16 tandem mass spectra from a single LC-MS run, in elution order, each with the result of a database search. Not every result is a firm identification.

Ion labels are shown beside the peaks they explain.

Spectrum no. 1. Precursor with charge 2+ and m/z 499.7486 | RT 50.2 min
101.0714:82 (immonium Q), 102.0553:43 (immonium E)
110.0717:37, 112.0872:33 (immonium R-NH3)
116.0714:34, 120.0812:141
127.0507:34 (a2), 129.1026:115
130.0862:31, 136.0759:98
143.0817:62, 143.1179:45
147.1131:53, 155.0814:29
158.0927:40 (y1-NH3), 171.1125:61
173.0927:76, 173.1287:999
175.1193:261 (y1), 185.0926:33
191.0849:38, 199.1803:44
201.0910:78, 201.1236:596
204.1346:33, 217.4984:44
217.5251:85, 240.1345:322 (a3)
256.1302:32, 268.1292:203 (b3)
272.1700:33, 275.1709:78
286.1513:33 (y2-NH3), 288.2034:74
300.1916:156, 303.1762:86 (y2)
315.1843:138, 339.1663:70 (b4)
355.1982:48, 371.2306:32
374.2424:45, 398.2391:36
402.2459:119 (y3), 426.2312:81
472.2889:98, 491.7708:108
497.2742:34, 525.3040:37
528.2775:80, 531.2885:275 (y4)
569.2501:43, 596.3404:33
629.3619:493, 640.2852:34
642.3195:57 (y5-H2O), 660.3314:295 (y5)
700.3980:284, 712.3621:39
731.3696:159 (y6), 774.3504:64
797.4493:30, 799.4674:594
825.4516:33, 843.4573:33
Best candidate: D(-18.01)GLAEEVQR
How sure: very likely
Mods: dehydration on D1
Formula: C41H67N13O16
Species: Homo sapiens

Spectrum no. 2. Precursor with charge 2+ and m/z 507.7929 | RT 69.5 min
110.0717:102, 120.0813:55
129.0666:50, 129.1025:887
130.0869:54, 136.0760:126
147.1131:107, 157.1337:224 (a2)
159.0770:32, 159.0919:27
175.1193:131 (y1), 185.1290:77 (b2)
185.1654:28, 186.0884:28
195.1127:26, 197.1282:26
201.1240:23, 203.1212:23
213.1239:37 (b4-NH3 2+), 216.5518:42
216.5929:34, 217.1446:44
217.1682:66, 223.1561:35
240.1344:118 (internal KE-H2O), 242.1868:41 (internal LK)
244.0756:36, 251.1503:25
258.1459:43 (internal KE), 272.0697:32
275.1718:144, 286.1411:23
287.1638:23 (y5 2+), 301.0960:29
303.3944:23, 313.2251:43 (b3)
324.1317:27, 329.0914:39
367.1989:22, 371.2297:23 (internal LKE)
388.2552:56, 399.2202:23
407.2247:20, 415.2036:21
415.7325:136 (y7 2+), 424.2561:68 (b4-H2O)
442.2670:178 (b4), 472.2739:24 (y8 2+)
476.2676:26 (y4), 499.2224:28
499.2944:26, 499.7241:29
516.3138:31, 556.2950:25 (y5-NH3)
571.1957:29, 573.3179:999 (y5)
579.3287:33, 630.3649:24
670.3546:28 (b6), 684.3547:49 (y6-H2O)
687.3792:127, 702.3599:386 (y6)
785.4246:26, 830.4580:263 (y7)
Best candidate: ALKEPMVAR
How sure: near certain
Mods: none
Formula: C44H79N13O12S
Species: Homo sapiens
Peptide ends: one end was not made by the enzyme

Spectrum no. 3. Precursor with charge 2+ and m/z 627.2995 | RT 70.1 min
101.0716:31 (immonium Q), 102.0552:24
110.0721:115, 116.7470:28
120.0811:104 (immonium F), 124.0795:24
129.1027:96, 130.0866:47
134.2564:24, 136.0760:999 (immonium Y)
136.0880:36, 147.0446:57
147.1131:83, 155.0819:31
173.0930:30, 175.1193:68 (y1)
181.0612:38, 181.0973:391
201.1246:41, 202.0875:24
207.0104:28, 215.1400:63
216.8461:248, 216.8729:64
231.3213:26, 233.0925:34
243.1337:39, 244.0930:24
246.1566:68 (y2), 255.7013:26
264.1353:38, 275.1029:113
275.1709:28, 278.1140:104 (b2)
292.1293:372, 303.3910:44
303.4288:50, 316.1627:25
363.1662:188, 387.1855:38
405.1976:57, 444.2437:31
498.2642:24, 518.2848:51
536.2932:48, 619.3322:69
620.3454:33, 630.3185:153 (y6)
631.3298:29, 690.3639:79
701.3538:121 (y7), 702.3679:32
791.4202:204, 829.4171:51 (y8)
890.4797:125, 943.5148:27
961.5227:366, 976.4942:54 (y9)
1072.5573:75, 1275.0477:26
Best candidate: YNFQAPATN(+0.98)AR
How sure: likely

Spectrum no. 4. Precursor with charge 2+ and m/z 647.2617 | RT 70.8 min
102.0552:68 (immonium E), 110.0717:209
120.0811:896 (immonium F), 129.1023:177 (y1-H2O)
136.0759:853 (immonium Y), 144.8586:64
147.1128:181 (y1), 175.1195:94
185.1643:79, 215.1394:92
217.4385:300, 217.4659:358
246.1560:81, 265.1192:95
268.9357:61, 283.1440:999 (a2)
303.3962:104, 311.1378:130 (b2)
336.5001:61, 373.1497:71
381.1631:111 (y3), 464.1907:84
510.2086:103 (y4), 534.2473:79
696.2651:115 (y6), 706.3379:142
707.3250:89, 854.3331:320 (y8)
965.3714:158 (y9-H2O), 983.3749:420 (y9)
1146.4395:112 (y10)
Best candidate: FYEGTADEMCK
How sure: near certain
Mods: none
Formula: C55H80N12O20S2
Species: Homo sapiens

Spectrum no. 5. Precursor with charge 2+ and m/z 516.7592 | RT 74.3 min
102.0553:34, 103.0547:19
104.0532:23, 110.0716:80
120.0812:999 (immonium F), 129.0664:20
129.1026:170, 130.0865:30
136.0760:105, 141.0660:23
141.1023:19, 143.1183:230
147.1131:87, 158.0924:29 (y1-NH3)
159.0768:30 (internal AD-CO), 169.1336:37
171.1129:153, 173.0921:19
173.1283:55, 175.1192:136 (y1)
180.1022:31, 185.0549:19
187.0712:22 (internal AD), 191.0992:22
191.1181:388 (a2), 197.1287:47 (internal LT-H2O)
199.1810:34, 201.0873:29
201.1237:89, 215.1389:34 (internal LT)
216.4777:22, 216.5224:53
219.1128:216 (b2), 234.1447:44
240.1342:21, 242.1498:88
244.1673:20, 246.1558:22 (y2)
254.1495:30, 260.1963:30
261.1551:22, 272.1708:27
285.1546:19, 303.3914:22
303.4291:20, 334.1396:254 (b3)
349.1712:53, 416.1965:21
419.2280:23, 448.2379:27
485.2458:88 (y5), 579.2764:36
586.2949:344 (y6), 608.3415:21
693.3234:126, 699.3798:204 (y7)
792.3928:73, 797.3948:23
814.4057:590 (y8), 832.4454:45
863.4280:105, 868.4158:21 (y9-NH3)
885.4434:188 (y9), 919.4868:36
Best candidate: FADLTD(-18.01)AAAR
How sure: very likely
Mods: dehydration on D6
Formula: C45H69N13O15
Species: Homo sapiens

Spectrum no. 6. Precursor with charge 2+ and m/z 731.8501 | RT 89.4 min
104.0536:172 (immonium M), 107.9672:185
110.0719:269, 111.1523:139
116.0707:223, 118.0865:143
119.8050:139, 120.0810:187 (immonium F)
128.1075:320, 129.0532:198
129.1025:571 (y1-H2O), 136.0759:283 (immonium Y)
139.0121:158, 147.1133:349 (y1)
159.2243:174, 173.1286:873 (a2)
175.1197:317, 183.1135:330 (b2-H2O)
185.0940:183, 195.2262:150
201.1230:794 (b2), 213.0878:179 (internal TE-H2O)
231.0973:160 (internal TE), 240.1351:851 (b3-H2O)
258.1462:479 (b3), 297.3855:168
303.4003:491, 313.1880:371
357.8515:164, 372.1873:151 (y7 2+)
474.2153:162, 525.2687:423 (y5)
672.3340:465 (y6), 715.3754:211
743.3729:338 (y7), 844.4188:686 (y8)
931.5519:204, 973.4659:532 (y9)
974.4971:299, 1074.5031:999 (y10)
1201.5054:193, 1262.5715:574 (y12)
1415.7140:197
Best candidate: VTGMTETAFGSAYK
How sure: near certain
Mods: none
Formula: C64H99N15O22S
Species: Homo sapiens
Peptide ends: one end was not made by the enzyme

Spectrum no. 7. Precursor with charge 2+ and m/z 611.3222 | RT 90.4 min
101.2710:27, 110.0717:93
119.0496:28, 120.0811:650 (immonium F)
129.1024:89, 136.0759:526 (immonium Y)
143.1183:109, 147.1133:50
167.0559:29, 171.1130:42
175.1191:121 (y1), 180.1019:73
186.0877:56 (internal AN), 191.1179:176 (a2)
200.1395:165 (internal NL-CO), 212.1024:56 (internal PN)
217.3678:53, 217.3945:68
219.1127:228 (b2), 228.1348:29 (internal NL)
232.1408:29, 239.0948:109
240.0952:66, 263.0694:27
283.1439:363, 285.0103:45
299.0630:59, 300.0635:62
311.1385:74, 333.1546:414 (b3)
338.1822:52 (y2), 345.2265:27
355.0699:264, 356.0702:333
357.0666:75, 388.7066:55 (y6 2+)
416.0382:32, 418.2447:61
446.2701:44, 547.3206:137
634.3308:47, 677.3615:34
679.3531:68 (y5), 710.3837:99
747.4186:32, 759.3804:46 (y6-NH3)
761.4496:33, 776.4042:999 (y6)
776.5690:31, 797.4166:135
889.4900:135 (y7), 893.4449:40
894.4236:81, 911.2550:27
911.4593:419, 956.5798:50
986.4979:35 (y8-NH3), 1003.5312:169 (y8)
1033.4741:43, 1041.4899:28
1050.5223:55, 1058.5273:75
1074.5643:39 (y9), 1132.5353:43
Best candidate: FANLPNQVYR
How sure: near certain
Mods: none
Formula: C56H84N16O15
Species: Homo sapiens
Peptide ends: one end was not made by the enzyme

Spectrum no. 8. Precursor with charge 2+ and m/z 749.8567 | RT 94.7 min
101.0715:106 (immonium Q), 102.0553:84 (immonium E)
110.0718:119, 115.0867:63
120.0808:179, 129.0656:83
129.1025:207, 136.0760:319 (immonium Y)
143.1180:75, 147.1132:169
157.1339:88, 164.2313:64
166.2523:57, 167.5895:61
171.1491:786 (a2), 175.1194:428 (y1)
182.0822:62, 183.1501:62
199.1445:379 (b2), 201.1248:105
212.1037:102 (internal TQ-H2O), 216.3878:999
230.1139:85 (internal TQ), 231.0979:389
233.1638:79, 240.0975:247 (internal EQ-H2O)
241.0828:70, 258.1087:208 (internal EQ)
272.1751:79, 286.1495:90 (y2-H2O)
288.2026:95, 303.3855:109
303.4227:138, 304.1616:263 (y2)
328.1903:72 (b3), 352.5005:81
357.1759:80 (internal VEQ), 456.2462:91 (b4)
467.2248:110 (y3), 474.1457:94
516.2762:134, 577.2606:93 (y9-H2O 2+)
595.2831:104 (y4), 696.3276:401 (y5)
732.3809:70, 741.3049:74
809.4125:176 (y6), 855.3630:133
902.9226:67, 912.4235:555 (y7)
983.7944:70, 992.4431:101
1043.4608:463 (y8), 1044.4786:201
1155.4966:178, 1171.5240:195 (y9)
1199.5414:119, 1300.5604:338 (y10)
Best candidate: VVEQMCITQYER
How sure: near certain
Mods: none
Formula: C63H103N17O21S2
Species: Homo sapiens

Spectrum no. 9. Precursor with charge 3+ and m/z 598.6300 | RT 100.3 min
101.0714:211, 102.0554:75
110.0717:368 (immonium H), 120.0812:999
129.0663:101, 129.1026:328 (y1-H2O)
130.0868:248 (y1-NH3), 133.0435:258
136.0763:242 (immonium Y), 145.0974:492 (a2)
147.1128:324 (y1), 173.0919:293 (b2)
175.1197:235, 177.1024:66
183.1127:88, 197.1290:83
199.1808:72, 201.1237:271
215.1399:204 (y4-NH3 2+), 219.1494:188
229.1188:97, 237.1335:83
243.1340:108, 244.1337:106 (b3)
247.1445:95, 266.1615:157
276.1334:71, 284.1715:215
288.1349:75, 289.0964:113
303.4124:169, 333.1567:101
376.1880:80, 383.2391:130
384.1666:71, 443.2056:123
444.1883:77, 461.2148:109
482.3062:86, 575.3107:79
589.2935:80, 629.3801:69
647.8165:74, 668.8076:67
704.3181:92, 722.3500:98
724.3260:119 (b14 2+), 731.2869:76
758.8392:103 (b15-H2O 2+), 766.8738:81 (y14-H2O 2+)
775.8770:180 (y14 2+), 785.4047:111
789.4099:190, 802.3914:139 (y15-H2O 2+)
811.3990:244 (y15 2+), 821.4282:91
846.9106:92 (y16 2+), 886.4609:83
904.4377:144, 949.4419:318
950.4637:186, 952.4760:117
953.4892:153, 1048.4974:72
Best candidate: TAASGIPYHSEVPVSLK, carrying a calcium ion in place of two protons (+37.947 Da) at an undetermined site
How sure: toss-up

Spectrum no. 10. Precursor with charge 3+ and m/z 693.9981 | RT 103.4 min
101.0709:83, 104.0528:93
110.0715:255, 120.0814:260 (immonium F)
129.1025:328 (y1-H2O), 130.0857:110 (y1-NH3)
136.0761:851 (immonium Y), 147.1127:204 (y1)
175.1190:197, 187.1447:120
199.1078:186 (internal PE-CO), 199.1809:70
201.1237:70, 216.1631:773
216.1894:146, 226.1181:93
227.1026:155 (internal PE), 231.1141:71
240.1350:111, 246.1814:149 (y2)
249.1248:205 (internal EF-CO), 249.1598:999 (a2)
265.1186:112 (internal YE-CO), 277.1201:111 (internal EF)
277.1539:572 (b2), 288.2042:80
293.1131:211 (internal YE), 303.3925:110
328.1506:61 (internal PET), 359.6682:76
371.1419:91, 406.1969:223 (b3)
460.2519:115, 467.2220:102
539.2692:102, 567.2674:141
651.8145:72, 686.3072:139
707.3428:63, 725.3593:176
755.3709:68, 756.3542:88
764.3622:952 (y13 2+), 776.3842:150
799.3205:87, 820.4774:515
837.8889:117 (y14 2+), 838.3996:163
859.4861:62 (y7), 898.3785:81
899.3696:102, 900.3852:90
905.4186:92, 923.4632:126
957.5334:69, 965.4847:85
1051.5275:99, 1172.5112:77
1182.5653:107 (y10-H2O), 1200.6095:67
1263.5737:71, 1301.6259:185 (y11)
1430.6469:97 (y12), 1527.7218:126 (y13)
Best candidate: IYEFPETD(-18.01)DEEENKLVK
How sure: long shot
Could also be: IYEFPETDD(-18.01)EEENKLVK - long shot; IYEFPETDDE(-18.01)EENKLVK - long shot
The site of the modification is ambiguous.
Species: Homo sapiens

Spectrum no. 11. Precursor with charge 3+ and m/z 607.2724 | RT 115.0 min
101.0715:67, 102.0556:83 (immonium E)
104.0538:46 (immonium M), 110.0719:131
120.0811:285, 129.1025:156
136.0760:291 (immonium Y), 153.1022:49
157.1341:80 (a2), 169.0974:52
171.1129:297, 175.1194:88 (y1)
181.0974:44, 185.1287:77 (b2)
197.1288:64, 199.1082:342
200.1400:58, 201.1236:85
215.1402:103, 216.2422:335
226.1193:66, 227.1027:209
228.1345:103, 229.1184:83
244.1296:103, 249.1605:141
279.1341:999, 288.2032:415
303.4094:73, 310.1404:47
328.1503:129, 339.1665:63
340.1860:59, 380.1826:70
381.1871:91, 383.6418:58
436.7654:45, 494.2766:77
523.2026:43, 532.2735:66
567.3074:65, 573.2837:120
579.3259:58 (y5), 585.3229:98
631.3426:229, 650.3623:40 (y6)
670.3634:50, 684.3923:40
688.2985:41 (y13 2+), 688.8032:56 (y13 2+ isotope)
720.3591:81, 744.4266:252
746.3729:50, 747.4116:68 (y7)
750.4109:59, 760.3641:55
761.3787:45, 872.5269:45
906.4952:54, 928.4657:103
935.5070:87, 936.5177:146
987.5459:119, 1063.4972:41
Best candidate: LAEMPADSGYPAYLGAR with a calcium ion in place of two protons (+37.947 Da) (unlocalised)
How sure: toss-up

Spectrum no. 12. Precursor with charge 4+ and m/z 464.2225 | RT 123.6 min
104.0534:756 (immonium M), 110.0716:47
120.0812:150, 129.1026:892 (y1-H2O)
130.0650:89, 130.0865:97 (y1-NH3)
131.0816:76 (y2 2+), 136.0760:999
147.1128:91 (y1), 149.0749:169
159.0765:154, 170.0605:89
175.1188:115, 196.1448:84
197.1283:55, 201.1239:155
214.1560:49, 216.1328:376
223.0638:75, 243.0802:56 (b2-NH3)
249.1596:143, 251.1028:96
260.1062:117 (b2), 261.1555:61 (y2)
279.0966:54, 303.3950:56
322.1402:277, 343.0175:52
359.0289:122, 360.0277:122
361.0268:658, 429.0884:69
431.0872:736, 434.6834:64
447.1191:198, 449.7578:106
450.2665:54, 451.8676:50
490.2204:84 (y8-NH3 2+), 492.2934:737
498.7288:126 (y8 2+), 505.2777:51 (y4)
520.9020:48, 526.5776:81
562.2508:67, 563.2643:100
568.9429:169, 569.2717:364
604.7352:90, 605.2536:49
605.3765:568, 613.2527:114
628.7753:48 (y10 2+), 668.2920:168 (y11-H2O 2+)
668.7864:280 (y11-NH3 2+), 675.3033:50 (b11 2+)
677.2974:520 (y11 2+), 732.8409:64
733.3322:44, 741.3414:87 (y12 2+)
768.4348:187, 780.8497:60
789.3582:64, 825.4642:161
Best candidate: MQLKPMEINPEMLNK with a calcium ion in place of two protons (+37.947 Da); the site is not settled
How sure: very likely
Species: Homo sapiens

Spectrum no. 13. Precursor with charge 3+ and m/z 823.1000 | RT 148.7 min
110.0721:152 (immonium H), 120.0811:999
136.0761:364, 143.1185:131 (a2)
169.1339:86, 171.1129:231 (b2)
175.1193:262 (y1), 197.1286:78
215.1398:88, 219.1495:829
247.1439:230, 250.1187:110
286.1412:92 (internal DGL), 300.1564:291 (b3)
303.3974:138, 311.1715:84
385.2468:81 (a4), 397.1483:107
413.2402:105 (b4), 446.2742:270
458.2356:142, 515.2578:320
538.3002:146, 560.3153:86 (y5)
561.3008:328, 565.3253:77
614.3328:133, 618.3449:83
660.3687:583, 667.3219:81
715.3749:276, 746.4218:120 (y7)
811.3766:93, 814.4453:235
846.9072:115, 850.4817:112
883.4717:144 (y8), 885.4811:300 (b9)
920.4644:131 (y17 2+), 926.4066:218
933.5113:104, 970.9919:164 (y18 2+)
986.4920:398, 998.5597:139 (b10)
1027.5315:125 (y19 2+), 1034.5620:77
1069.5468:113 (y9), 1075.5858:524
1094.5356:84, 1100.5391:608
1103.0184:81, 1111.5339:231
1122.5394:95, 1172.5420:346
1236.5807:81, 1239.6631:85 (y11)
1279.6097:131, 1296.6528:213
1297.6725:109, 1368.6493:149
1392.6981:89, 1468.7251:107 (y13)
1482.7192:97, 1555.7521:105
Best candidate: VAEILTGSNLNDGLWHSVSINAR as its M+1 isotope
How sure: near certain
Mods: none
Formula: C107H172N32O35
Species: Homo sapiens

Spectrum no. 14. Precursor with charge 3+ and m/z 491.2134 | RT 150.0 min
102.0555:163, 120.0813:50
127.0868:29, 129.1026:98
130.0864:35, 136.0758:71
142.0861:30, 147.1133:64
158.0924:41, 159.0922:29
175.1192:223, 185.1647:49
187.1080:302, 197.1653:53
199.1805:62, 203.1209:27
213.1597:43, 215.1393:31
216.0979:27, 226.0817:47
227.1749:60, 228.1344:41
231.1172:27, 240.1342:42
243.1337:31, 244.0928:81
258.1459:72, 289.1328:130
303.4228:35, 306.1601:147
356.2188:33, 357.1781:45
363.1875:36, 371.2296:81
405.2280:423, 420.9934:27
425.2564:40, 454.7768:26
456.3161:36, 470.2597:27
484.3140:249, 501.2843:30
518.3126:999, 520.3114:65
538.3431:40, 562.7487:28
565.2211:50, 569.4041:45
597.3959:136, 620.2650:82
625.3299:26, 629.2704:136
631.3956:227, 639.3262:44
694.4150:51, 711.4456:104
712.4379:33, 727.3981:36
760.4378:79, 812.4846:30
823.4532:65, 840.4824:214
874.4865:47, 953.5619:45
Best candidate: no confident match

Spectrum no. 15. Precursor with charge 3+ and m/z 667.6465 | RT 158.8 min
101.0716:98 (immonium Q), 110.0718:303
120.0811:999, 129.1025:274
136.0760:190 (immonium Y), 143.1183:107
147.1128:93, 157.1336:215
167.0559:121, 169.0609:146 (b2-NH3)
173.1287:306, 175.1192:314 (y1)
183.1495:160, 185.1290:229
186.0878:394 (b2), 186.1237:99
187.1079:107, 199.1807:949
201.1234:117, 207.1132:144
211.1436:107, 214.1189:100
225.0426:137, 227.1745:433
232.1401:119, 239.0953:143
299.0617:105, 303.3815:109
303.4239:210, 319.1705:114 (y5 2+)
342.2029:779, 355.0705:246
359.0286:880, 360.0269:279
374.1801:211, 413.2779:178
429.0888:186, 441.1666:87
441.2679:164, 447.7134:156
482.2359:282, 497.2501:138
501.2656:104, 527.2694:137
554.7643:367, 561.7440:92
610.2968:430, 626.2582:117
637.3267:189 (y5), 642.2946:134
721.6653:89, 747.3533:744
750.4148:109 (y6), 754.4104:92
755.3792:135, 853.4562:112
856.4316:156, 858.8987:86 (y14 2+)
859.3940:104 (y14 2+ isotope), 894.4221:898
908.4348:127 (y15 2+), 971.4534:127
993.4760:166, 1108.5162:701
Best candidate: GQVLNSDELQELYEGLR, carrying a calcium ion in place of two protons (+37.947 Da) at an undetermined site
How sure: toss-up

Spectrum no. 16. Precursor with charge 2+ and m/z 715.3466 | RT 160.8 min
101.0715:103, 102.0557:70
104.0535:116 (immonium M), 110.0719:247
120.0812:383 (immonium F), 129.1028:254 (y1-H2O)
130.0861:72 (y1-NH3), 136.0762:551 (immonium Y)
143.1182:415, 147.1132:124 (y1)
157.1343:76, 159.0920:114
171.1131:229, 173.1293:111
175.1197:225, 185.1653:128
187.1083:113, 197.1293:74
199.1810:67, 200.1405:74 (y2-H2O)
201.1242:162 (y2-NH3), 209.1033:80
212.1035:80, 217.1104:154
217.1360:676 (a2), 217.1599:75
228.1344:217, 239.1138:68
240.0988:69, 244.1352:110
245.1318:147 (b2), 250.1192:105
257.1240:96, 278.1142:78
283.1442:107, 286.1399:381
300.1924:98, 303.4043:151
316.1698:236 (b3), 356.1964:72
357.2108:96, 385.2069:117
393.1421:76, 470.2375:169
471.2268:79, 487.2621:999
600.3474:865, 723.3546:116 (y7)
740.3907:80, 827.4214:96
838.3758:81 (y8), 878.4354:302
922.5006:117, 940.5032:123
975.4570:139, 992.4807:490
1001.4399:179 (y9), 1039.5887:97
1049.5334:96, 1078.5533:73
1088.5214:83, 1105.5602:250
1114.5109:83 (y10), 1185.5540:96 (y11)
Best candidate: MLAIYDGFD(-18.01)GFAK
How sure: toss-up
Could also be: MLAIYD(-18.01)GFDGFAK - long shot
The site of the modification is ambiguous.

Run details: Derived from Homo sapiens. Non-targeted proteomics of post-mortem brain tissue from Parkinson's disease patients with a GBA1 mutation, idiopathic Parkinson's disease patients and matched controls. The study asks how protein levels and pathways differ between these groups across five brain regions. Protease for the digest: trypsin. Run on Q Exactive HF, fragmented with HCD.